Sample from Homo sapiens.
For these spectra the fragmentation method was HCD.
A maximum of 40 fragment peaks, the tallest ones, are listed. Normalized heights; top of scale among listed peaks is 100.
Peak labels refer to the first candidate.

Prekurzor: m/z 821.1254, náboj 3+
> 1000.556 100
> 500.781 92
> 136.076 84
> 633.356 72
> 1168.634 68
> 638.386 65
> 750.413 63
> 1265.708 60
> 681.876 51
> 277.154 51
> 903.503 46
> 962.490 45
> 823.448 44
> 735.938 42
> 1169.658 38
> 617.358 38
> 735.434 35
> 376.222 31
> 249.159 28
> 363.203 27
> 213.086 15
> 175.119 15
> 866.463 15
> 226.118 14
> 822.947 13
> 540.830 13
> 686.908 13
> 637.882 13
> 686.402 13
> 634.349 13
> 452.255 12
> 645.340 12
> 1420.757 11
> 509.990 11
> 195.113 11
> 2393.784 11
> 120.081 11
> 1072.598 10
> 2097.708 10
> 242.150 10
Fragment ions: 175.119 = y1 | 903.503 = y8 | 452.255 = y8 2+ | 1000.556 = y9 | 500.781 = y9 2+ | 1168.634 = y11 | 1265.708 = y12 | 633.356 = y12 2+ | 681.876 = y13 2+ | 822.947 = y16 2+ | 866.463 = y17 2+ | 277.154 = b2 | 376.222 = b3 | 617.358 = b5 | 249.159 = a2 | 195.113 = int. PP | 226.118 = int. PQ | 242.150 = int. LQ | 363.203 = int. PPPA | 136.076 = imm(Y)
Best candidate: IYVLQLSPQGPPPAPPNGLYLAR 99%
Mods: none | Mass error: +0.6 ppm | Explained intensity: 63% | Bond coverage: 11 of 22 | Precursor neutral mass: 2460.354 Da | Order taken from the database: I1-Y2, L4-Q5, P8-G10, P13-A14, P16-A22